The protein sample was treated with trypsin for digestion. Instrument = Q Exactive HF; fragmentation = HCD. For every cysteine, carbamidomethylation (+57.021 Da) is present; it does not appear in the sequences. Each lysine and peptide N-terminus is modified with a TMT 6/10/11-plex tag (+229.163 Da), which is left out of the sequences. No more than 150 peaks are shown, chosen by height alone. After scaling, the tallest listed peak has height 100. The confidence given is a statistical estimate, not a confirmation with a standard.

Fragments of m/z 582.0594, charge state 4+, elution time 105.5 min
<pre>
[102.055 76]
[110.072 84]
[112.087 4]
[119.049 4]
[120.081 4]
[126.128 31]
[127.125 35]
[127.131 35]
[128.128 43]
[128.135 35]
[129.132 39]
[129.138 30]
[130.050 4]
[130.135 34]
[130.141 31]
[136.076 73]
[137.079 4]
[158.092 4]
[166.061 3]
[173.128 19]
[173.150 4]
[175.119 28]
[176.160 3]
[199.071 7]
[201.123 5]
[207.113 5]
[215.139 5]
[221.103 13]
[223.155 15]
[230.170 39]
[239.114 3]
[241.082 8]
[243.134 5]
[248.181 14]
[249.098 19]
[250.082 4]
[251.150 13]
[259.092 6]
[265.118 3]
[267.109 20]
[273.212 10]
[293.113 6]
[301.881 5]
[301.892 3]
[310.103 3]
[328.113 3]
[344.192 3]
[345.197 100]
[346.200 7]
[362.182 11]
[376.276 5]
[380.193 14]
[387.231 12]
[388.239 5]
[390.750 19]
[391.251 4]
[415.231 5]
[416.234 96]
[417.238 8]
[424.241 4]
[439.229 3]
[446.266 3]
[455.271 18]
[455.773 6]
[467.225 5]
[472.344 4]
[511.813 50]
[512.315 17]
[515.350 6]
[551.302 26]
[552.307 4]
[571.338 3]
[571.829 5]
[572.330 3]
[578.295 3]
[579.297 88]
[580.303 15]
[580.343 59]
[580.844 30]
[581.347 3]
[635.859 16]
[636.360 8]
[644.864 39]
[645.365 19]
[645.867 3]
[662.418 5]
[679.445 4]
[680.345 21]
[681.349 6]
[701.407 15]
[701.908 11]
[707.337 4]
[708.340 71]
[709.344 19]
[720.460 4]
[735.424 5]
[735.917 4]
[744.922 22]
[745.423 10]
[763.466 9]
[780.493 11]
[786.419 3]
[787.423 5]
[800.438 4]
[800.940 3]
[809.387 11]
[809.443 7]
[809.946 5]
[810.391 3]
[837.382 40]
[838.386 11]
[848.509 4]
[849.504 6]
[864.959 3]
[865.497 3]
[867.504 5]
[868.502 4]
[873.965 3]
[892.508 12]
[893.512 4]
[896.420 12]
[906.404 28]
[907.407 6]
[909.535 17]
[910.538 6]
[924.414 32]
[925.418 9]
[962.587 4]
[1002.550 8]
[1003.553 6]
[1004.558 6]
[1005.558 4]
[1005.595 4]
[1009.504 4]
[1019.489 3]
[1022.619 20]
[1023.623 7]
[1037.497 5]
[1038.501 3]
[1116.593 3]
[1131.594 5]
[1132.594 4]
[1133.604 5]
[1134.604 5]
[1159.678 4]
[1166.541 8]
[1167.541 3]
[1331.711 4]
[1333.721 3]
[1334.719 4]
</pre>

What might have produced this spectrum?
N(deam)AYEESLEHLETFKR - 99%

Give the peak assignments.
* 102.055 = E immonium
* 110.072 = H immonium
* 112.087 = R-NH3 immonium
* 120.081 = F immonium
* 126.128 = reporter
* 127.125 = reporter
* 127.131 = reporter
* 128.128 = reporter
* 128.135 = reporter
* 129.132 = reporter
* 129.138 = reporter
* 130.135 = reporter
* 130.141 = reporter
* 136.076 = Y immonium
* 137.079 = Y immonium M+1
* 158.092 = y1-NH3
* 173.128 = SL-CO internal
* 175.119 = y1
* 201.123 = SL internal
* 215.139 = LE-CO internal
* 223.155 = HL-CO internal
* 230.170 = cleaved tag
* 239.114 = EH-CO internal
* 241.082 = EE-H2O internal
* 243.134 = LE internal
* 249.098 = EH-H2O internal
* 251.150 = HL internal
* 259.092 = EE internal
* 265.118 = YE-CO internal
* 267.109 = EH internal
* 293.113 = YE internal
* 345.197 = b1
* 346.200 = b1 M+1
* 362.182 = LEH-H2O internal
* 380.193 = LEH internal
* 387.231 = y7³⁺
* 388.239 = a2
* 390.750 = y4²⁺
* 391.251 = y4²⁺ M+1
* 416.234 = b2
* 417.238 = b2 M+1
* 446.266 = y5-H2O²⁺
* 455.271 = y5²⁺
* 455.773 = y5²⁺ M+1
* 467.225 = SLEH internal
* 511.813 = y6²⁺
* 512.315 = y6²⁺ M+1
* 515.350 = y2-NH3
* 551.302 = a3
* 552.307 = a3 M+1
* 571.338 = y7-H2O²⁺
* 571.829 = y7-NH3²⁺
* 572.330 = y7-NH3²⁺ M+1
* 579.297 = b3
* 580.303 = b3 M+1
* 580.343 = y7²⁺
* 580.844 = y7²⁺ M+1
* 581.347 = y7²⁺ M+2
* 635.859 = y8-H2O²⁺
* 636.360 = y8-H2O²⁺ M+1
* 644.864 = y8²⁺
* 645.365 = y8²⁺ M+1
* 645.867 = y8²⁺ M+2
* 662.418 = y3-NH3
* 679.445 = y3
* 680.345 = a4
* 681.349 = a4 M+1
* 701.407 = y9²⁺
* 701.908 = y9²⁺ M+1
* 708.340 = b4
* 709.344 = b4 M+1
* 735.424 = ETFK internal
* 744.922 = y10²⁺
* 745.423 = y10²⁺ M+1
* 763.466 = y4-NH3
* 780.493 = y4
* 800.438 = y11-H2O²⁺
* 800.940 = y11-H2O²⁺ M+1
* 809.387 = a5
* 809.443 = y11²⁺
* 809.946 = y11²⁺ M+1
* 810.391 = a5 M+1
* 837.382 = b5
* 838.386 = b5 M+1
* 864.959 = y12-H2O²⁺
* 873.965 = y12²⁺
* 892.508 = y5-NH3
* 893.512 = y5-NH3 M+1
* 896.420 = a6
* 906.404 = b6-H2O
* 907.407 = b6-H2O M+1
* 909.535 = y5
* 910.538 = y5 M+1
* 924.414 = b6
* 925.418 = b6 M+1
* 1005.595 = y6-NH3
* 1009.504 = a7
* 1019.489 = b7-H2O
* 1022.619 = y6
* 1023.623 = y6 M+1
* 1037.497 = b7
* 1038.501 = b7 M+1
* 1159.678 = y7
* 1166.541 = b8
* 1167.541 = b8 M+1

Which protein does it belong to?
Myosin-6 (Myh6, Q02566), residues 1488 to 1502; the same sequence is also encoded elsewhere (other genes: 1).

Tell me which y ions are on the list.
y1, y3, y4, y5, y6, y7, y8, y9, y10, y11 and y12.

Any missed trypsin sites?
1 found, after K14.

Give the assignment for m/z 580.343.
You are looking at y7²⁺ at m/z 580.343, which corresponds to the last 7 residues (HLETFKR), charge 2+.